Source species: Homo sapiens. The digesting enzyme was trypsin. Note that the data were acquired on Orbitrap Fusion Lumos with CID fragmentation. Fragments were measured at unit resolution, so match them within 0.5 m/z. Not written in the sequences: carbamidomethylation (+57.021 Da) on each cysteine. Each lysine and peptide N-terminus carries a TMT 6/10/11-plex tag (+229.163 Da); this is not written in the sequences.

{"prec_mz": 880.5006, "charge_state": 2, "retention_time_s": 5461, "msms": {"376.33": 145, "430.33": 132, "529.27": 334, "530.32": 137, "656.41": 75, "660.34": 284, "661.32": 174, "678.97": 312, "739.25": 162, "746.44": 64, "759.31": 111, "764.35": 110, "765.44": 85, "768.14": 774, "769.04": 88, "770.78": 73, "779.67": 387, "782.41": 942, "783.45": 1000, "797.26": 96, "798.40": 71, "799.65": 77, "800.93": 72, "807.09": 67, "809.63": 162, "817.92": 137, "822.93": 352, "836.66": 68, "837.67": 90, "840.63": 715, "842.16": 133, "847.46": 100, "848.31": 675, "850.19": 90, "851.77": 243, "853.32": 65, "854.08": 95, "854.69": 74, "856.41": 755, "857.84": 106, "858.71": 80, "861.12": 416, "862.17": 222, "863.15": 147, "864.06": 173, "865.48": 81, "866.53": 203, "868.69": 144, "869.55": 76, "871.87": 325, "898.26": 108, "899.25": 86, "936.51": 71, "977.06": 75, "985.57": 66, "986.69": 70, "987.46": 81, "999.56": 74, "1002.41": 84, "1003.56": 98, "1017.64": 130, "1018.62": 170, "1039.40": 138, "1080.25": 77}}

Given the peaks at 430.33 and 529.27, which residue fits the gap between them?
The interval measures 98.94 and matches valine (V), residue mass 99.07.

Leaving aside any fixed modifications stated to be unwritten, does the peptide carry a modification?
Yes. On the peptide: phosphorylation on T6.

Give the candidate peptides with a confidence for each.
SLVMHT[Phospho]PPVLK [99%]

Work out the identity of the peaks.
782.41  y5
529.27  b3
871.87  precursor-H2O²⁺
660.34  b4
376.33  y1
530.32  b3 isotope
430.33  b2
797.26  b5
865.48  y6-H3PO4

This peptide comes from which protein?
Proliferation marker protein Ki-67 (MKI67, P46013), residues 538 to 548.

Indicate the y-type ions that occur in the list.
y1 and y5.